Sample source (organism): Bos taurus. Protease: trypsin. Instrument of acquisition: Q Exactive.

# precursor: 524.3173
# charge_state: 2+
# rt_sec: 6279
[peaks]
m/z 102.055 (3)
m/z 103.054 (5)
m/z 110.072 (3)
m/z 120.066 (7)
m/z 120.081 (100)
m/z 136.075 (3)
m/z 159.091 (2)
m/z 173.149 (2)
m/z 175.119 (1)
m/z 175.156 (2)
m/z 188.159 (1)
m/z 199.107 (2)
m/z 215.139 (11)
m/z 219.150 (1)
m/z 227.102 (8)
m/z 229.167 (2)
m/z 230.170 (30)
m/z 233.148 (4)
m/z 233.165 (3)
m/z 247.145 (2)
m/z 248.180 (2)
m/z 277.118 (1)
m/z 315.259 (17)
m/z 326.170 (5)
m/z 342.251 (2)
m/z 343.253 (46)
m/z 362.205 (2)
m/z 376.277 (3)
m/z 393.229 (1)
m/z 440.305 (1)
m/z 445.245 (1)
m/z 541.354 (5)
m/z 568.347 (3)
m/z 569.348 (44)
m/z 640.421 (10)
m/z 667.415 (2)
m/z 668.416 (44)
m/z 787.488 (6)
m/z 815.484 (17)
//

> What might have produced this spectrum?
(tmt)-IPEVFLT - almost certain, 99%

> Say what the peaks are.
ion	m/z
y1-H2O	102.06
y1	120.07
imm F	120.08
int PE-CO	199.11
y2-H2O	215.14
int VF-CO	219.15
int PE	227.10
whole tag	230.17
y2	233.15
int VF	247.15
a1	315.26
int PEV	326.17
b1	343.25
y3-H2O	362.21
b2	440.31
a3	541.35
b3	569.35
a4	640.42
b4	668.42
a5	787.49
b5	815.48

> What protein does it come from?
Vitamin D-binding protein (GC, Q3MHN5), residues 355 to 361; the same sequence is also encoded elsewhere (other genes: 1).